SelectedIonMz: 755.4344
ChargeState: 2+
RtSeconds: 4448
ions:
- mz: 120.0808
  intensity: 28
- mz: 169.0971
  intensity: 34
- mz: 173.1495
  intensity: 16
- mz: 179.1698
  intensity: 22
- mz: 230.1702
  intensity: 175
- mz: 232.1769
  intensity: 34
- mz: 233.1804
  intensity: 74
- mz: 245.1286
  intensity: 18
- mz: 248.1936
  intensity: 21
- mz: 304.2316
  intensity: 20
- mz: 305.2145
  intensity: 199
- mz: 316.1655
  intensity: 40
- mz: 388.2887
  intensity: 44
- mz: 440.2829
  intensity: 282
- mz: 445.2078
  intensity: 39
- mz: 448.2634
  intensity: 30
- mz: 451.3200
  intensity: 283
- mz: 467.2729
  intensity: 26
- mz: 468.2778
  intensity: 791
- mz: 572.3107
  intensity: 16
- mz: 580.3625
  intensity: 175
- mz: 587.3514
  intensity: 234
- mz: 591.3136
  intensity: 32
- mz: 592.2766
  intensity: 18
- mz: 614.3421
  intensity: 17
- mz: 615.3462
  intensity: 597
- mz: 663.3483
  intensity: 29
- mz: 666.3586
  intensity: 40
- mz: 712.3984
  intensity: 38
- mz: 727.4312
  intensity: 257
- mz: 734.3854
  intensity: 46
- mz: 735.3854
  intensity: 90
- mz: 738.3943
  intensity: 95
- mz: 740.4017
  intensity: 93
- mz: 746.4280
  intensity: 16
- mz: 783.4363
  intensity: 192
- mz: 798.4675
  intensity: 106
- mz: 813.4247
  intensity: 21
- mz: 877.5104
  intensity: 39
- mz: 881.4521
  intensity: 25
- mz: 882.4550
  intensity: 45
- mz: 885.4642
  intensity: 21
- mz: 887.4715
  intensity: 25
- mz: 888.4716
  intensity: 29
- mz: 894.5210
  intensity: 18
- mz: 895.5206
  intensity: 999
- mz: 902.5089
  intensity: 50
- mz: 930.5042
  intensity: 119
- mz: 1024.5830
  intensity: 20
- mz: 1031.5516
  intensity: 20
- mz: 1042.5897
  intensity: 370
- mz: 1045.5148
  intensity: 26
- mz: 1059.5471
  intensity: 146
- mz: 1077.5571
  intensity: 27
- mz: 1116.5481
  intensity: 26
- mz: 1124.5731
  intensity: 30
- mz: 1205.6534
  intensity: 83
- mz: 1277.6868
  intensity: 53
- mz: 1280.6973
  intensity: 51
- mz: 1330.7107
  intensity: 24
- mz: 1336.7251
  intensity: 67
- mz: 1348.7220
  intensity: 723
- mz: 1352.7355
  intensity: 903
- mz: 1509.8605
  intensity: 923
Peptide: (+304.21)-YFPAFEK(+304.21)
Confidence in the match: 99%
Could also be: nothing close
Formula: C62[13C]14H110N10[15N]4O17
Intensity explained: 66%
Bond coverage: 6 of 6
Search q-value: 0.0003
Neutral mass: 1508.854 Da
Order not shown by the fragments: none
Ion assignments:
451.3200	y1
580.3625	y2
727.4312	y3
798.4675	y4
895.5206	y5
448.2634	y5^2
1042.5897	y6
468.2778	b1
615.3462	b2
712.3984	b3
783.4363	b4
930.5042	b5
1059.5471	b6
877.5104	y5-18
1024.5830	y6-18
440.2829	a1
587.3514	a2
902.5089	a5
1031.5516	a6
746.4280	prec-18^2
1509.8605	prec
169.0971	int PA
245.1286	int FP
316.1655	int FPA
445.2078	int PAFE
120.0808	Imm-F
305.2145	tag ion

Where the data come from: Biological source: Rattus norvegicus. Conditions of this sample: material: hippocampus; time: young adult (8 weeks old at start); tmt mix: ethanol gavage and water gavage rats; fraction: 15. Proteins were digested with trypsin. The experiment used Q Exactive HF as its mass spectrometer.